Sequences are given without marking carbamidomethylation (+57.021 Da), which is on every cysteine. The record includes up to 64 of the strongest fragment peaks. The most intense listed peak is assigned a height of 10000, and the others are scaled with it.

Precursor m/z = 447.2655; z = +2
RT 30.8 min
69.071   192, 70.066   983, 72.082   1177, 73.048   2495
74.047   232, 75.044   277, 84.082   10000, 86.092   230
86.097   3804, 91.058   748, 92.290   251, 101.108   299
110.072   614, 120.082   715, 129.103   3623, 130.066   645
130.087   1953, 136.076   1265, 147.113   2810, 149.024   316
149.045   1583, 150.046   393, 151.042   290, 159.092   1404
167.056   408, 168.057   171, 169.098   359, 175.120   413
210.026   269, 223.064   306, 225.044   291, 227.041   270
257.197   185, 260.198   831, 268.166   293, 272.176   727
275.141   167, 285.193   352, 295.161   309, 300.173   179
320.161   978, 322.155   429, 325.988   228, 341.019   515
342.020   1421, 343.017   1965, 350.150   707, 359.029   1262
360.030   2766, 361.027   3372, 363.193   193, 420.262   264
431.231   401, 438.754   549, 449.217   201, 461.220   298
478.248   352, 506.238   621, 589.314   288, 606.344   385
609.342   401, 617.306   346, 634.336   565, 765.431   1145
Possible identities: {"KGVYWIK": 0.95}
Chemical formula: C45H68N10O9
Theoretical neutral mass: 892.5171 Da
Precursor error: -0.7 ppm
Backbone bonds with an ion: 4 of 6
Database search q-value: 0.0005
Measured neutral mass: 892.516 Da
Interpreted peaks: 147.113 is y1, 260.198 is y2, 609.342 is y4, 765.431 is y6, 285.193 is b3, 634.336 is b5, 129.103 is y1-H2O, 130.087 is y1-NH3, 169.098 is b2-NH3, 268.166 is b3-NH3, 431.231 is b4-NH3, 617.306 is b5-NH3, 101.108 is a1, 257.197 is a3, 606.344 is a5, 438.754 is precursor-NH3++, 320.161 is int GVY, 449.217 is int VYW, 506.238 is int GVYW, 72.082 is V immonium, 84.082 is K-NH3 immonium, 86.097 is L/I immonium, 136.076 is Y immonium, 159.092 is W immonium

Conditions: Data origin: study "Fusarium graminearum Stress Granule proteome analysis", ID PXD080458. The sample material stems from Fusarium graminearum. Recorded for this sample: extract: stress granule-enriched fraction. The protease here was trypsin. MS used: Q Exactive.